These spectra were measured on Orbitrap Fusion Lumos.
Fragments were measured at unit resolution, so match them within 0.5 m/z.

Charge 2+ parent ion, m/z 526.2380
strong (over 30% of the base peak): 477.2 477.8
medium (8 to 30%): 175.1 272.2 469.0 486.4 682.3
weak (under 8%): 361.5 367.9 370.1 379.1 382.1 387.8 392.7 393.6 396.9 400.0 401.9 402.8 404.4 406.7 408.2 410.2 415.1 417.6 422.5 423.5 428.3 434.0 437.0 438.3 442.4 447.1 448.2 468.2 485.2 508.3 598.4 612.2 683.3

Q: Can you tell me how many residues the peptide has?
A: 8 residues in total.

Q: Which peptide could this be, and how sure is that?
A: RAQEQS(+79.97)PR
Posterior probability: 99%

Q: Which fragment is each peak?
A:
175.1  y1
272.2  y2
468.2  b4-NH3
469.0  y4-H3PO4
477.2  precursor-H3PO4(2+)
485.2  b4
598.4  y5-H3PO4
682.3  b6-H3PO4
683.3  b6-H3PO4+i